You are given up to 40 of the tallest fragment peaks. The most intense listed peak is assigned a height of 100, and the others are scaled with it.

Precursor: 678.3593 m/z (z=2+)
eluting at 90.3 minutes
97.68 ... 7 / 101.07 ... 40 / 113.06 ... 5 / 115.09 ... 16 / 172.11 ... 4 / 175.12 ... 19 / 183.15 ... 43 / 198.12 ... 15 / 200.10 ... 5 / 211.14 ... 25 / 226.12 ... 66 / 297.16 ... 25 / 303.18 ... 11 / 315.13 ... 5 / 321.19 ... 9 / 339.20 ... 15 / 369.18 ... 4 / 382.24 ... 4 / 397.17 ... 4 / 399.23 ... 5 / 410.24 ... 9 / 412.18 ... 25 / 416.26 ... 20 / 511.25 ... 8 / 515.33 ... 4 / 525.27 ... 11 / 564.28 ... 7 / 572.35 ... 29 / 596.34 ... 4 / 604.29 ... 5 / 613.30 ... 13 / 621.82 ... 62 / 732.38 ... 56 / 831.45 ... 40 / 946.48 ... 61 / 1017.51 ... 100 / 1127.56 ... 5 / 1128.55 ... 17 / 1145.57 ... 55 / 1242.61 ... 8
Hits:
1. LPQADVC[Carbamidomethyl]GVLQR: 0.99
Chemical formula: C57H98N18O18S | Precursor mass error: +1.0 ppm | Share of listed intensity explained: 94% | Bonds covered: 11 of 11 | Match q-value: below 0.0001 | Taxon: Leishmania tarentolae | Residues the ladder does not order: none
Peak labels: {"175.12": "y1", "303.18": "y2", "416.26": "y3", "515.33": "y4", "572.35": "y5", "732.38": "y6", "831.45": "y7", "946.48": "y8", "1017.51": "y9", "1145.57": "y10", "621.82": "y11^2", "211.14": "b2", "339.20": "b3", "410.24": "b4", "525.27": "b5", "399.23": "y3-NH3", "1127.56": "y10-H2O", "1128.55": "y10-NH3", "564.28": "y10-H2O^2", "613.30": "y11-NH3^2", "321.19": "b3-H2O", "183.15": "a2", "382.24": "a4", "172.11": "QA-CO internal", "198.12": "PQ-CO internal", "200.10": "QA internal", "226.12": "PQ internal", "297.16": "PQA internal", "315.13": "QAD internal", "412.18": "PQAD internal", "511.25": "PQADV internal", "101.07": "imm(Q)"}

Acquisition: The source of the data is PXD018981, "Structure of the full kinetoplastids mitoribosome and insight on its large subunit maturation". The study covers Leishmania tarentolae and Trypanosoma cruzi cruzi. Protease for the digest: trypsin. Precursors were fragmented using HCD; instrument: Q Exactive.